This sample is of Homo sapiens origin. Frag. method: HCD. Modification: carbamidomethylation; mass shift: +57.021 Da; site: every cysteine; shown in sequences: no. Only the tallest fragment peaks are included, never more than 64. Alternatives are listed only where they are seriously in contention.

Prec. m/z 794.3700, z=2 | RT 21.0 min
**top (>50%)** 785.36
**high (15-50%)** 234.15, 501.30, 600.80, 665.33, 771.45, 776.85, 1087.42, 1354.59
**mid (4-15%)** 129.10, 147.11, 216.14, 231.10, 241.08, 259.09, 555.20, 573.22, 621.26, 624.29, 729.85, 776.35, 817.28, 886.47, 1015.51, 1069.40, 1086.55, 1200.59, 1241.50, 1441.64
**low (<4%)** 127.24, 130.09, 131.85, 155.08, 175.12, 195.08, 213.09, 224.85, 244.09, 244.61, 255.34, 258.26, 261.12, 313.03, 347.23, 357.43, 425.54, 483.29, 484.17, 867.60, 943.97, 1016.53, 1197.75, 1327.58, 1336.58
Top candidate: EEENAEDRNPGLSK (almost certain)
Chemical formula: C63H102N20O28; Monoisotopic mass: 1586.7172 Da; Precursor error: +5.2 ppm; Share of listed intensity explained: 86%; Bonds covered: 11 of 13; From protein: E3 ubiquitin-protein ligase RNF34 (RNF34, Q969K3); Protein positions: 235-248; Precursor neutral mass: 1586.725 Da
Peaks accounted for: y1-H2O (129.10), y1-NH3 (130.09), y1 (147.11), PG internal (155.08), y2-H2O (216.14), a2 (231.10), y2 (234.15), b2-H2O (241.08), EN internal (244.09), b2 (259.09), y3 (347.23), y5-H2O (483.29), b4-H2O (484.17), y5 (501.30), b5-H2O (555.20), b5 (573.22), y11²⁺ (600.80), b11²⁺ (621.26), y12²⁺ (665.33), y13²⁺ (729.85), y7 (771.45), precursor-H2O²⁺ (785.36), b7 (817.28), y8 (886.47), y9 (1015.51), b9-H2O (1069.40), y10 (1086.55), b9 (1087.42), y11 (1200.59), b11 (1241.50), b12-H2O (1336.58), b12 (1354.59), b13 (1441.64)